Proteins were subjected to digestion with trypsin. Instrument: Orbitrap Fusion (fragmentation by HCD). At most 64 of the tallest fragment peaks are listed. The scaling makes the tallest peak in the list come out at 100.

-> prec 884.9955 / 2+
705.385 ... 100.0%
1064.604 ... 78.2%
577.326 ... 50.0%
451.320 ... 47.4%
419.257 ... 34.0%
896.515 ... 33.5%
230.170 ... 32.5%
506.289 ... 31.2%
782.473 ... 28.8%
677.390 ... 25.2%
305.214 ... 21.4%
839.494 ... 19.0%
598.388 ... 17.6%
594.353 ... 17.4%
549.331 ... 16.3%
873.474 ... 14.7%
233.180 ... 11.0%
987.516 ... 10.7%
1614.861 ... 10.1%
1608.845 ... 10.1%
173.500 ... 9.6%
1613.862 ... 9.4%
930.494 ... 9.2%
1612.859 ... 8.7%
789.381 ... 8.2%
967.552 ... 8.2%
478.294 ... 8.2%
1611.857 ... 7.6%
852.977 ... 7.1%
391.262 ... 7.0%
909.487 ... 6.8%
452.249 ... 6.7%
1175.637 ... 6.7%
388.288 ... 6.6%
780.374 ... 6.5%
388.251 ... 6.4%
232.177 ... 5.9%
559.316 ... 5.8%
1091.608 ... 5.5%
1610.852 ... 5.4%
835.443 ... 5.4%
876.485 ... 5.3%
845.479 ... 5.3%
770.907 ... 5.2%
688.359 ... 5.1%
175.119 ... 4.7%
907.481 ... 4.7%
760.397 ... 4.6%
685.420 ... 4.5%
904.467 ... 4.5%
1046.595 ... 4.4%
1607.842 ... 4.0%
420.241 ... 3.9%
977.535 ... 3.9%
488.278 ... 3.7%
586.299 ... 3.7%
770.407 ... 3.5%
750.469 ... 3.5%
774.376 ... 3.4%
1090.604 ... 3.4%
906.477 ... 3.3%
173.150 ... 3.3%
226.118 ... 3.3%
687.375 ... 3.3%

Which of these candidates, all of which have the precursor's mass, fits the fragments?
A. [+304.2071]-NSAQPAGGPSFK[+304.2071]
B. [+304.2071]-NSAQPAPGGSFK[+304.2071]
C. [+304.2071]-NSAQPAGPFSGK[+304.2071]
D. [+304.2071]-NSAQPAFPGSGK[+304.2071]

[+304.2071]-NSAQPAGGPSFK[+304.2071], labeled A.

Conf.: confident, 99%
Ion assignments: 451.320 -> y1, 598.388 -> y2, 685.420 -> y3, 782.473 -> y4, 839.494 -> y5, 896.515 -> y6, 967.552 -> y7, 1064.604 -> y8, 419.257 -> b1, 506.289 -> b2, 577.326 -> b3, 705.385 -> b4, 873.474 -> b6, 930.494 -> b7, 987.516 -> b8, 1046.595 -> y8-H2O, 1175.637 -> y9-NH3, 488.278 -> b2-H2O, 559.316 -> b3-H2O, 687.375 -> b4-H2O, 688.359 -> b4-NH3, 391.262 -> a1, 478.294 -> a2, 549.331 -> a3, 677.390 -> a4, 845.479 -> a6, 876.485 -> precursor-NH3++, 226.118 -> int(QP), 305.214 -> tag ion